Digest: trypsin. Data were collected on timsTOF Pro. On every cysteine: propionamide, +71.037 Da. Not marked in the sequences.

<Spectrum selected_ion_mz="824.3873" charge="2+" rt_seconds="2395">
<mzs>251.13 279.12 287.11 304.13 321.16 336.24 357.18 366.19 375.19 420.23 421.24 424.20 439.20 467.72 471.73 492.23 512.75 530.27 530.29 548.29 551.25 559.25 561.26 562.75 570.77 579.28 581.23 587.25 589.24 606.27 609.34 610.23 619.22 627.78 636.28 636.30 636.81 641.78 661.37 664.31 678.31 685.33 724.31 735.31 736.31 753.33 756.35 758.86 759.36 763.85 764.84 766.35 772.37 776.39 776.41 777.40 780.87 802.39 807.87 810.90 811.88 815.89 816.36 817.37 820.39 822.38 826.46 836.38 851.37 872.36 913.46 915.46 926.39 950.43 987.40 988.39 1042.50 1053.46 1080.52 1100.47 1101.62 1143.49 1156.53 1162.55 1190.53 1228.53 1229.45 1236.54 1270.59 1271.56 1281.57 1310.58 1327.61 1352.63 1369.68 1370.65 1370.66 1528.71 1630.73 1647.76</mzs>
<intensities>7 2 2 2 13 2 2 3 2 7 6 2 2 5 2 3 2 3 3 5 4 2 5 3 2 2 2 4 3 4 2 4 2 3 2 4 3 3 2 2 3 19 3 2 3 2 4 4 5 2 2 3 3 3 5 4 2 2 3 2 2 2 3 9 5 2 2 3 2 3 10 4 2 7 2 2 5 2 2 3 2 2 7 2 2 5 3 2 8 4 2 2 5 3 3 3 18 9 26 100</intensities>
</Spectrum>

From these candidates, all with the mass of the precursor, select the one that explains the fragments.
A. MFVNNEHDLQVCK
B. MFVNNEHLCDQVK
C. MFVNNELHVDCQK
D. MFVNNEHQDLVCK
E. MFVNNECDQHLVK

Select A (MFVNNEHDLQVCK).

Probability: 99%
Peak identities: 1647.76 (p); 685.33 (y_11^2+); 321.16 (y_2); 913.46 (y_7); 1270.59 (y_10); 251.13 (a_2); 1156.53 (y_9); 420.23 (y_3); 1042.50 (y_8); 548.29 (y_4); 1228.53 (b_10); 759.36 (y_6-17); 1327.61 (b_11); 606.27 (b_5); 758.86 (y_12^2+); 1369.68 (y_11); 776.39 (y_6); 1100.47 (b_9); 872.36 (b_7); 589.24 (b_5-17); 1352.63 (y_11-17); 492.23 (b_4); 279.12 (b_2); 357.18 (DLQ internal); 988.39 (b_8 M+1); 512.75 (y_8-18^2+); 987.40 (b_8); 661.37 (y_5); 1310.58 (b_11-17); 664.31 (b_11^2+); 735.31 (b_6); 304.13 (y_2-17)